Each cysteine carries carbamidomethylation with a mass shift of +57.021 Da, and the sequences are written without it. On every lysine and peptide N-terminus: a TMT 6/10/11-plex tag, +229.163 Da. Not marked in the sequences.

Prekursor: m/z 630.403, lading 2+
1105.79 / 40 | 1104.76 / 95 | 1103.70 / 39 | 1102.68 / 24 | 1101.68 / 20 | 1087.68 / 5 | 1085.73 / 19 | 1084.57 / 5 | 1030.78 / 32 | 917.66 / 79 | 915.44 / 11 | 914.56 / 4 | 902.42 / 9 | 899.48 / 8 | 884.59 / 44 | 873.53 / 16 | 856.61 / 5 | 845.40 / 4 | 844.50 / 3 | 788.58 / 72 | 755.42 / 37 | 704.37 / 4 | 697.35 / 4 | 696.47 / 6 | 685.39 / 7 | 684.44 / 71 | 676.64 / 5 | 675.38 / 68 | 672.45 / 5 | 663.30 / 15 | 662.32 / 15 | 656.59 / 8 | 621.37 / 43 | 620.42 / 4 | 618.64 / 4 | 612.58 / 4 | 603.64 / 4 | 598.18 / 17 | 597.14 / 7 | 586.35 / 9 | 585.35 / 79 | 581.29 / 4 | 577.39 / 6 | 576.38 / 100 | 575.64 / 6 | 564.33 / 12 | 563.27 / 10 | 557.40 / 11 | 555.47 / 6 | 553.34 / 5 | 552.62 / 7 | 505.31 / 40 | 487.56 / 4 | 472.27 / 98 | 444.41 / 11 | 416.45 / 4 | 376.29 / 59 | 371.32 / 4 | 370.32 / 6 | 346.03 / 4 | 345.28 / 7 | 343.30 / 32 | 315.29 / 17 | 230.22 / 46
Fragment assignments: 376.29 y1; 505.31 y2; 576.38 y3; 675.38 y4; 788.58 y5; 917.66 y6; 343.30 b1; 472.27 b2; 585.35 b3; 684.44 b4; 755.42 b5; 884.59 b6; 899.48 y6-H2O; 315.29 a1; 444.41 a2; 557.40 a3; 856.61 a6; 621.37 p-H2O++; 577.39 y3 M+1; 586.35 b3 M+1; 685.39 b4 M+1
Top hit: LELVAEK (0.99)
Modified residues: only the fixed ones | Monoisotopic mass: 1258.7902 Da | Bond coverage: 6 of 6 | Protein: DNA damage-binding protein 1 (PAPYR_6140, A0ABQ8UL21) | Residues: 903-909 | Observed mass: 1258.791 Da | Residues the ladder does not order: none

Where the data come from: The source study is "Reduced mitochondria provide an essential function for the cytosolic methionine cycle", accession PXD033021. The specimen is from Paratrimastix pyriformis. The sample: material: cells; tmt channels: differential centrifugation subcellular fractions (LOPIT). Digestion protease: trypsin. These are CID spectra acquired on Orbitrap Fusion. Fragment tolerance: 0.5 m/z.